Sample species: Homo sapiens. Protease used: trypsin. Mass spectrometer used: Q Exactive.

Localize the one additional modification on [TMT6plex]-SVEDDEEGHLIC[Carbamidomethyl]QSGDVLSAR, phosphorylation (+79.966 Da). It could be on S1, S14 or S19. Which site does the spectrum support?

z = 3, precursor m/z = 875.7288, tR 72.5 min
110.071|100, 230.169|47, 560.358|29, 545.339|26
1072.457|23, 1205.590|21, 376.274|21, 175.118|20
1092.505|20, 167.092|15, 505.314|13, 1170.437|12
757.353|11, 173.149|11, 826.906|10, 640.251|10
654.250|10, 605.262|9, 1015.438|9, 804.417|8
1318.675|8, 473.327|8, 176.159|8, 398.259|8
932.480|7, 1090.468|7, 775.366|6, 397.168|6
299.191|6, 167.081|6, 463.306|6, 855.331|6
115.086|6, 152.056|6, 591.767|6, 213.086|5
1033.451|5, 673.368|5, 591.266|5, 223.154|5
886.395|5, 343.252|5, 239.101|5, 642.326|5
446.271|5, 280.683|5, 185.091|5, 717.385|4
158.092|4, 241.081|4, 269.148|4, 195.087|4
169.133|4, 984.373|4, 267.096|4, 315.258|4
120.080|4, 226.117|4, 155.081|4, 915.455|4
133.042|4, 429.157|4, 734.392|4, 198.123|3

The site is S1: [TMT6plex]-S[Phospho]VEDDEEGHLIC[Carbamidomethyl]QSGDVLSAR. There is a fit between y10 at 1092.505, b8 at 1170.437 and y11 at 1205.590 and S1, and none between y10 at 1092.505, b8 at 1170.437 and y11 at 1205.590 and S14. Looking at y5 at 545.339, y10 at 1092.505 and y11 at 1205.590, the match is with S1, not with S19.

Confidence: very high, 99%
Assignments: immonium H (110.071), immonium C(cam) (133.042), y1-NH3 (158.092), internal GH-CO (167.092), y1 (175.118), internal GH (195.087), whole tag (230.169), b1 (397.168), b2-H3PO4 (398.259), y4 (446.271), y5 (545.339), b9-H3PO4 2+ (605.262), b4-H3PO4 (642.326), b9 2+ (654.250), y7 (717.385), b5-H3PO4 (757.353), y8 (804.417), b5 (855.331), b6-H3PO4 (886.395), y9-NH3 (915.455), y9 (932.480), b6 (984.373), b7-H3PO4 (1015.438), b8-H3PO4 (1072.457), y10 (1092.505), b8 (1170.437), y11 (1205.590), y12 (1318.675)